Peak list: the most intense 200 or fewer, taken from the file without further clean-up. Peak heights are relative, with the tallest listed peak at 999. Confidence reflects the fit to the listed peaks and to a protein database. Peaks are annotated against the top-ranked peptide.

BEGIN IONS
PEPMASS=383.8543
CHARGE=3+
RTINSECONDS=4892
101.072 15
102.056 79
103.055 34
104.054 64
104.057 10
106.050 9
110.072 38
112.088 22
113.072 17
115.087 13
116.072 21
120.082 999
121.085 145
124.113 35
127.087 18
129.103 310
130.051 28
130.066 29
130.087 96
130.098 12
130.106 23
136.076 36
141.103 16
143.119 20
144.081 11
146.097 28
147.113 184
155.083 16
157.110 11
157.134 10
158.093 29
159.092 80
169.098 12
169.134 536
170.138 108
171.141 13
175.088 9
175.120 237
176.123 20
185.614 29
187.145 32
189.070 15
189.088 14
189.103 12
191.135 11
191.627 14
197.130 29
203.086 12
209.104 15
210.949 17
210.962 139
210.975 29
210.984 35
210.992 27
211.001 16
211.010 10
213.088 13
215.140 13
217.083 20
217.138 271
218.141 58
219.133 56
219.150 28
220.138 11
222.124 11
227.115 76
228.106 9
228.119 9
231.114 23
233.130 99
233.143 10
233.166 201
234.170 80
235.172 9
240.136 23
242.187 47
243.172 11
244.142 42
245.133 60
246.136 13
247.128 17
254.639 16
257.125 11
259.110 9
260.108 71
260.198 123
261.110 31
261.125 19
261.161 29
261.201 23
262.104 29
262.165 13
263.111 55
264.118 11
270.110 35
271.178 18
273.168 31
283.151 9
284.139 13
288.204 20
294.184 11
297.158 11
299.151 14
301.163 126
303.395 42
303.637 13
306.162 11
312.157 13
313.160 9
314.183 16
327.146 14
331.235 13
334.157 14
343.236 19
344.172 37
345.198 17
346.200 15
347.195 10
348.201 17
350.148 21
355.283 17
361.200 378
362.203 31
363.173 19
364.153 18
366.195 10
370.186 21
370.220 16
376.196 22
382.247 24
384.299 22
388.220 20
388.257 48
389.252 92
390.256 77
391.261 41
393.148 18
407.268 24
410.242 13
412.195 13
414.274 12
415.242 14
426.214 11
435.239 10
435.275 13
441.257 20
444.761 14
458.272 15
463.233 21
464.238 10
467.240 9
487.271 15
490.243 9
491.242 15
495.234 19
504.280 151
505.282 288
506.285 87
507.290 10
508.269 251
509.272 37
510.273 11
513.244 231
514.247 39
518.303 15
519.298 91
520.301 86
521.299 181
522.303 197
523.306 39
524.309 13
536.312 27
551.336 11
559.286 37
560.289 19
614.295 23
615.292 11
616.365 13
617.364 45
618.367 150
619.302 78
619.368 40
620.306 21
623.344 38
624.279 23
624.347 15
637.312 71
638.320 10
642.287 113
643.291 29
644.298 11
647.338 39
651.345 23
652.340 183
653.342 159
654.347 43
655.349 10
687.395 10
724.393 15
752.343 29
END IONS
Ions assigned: 175.120 y(1), 361.200 y(2), 508.269 y(3), 254.639 y(3)²⁺, 637.312 y(4), 752.343 y(5), 244.142 b(2), 301.163 b(3), 513.244 b(5), 257.125 b(5)²⁺, 642.287 b(6), 157.110 y(1)-H2O, 158.093 y(1)-NH3, 344.172 y(2)-NH3, 491.242 y(3)-NH3, 619.302 y(4)-H2O, 227.115 b(2)-NH3, 283.151 b(3)-H2O, 284.139 b(3)-NH3, 495.234 b(5)-H2O, 624.279 b(6)-H2O, 273.168 a(3), 614.295 a(6), 270.110 GPD internal, 426.214 RGPD internal, 102.056 E immonium, 112.088 R-NH3 immonium, 120.082 F immonium, 159.092 W immonium, 121.085 F immonium 13C, 176.123 y(1) 13C, 228.119 b(2)-NH3 13C, 362.203 y(2) 13C, 509.272 y(3) 13C, 510.273 y(3) 13C2, 514.247 b(5) 13C, 620.306 y(4)-H2O 13C, 638.320 y(4) 13C, 643.291 b(6) 13C, 644.298 b(6) 13C2
Best hit: SRGPDEFWR
Confidence: firm, 99%
Modified residues: none; Error: +4.1 ppm; Matched intensity: 34%; Protein: Large ribosomal subunit protein bL20m (mRpL20, Q9VU36); Position in protein: 12-20; Measured neutral mass: 1148.541 Da

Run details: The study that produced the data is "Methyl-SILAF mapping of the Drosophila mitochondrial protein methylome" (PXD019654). Taxon: Drosophila melanogaster. The proteins were cleaved with trypsin. Fragmented using HCD.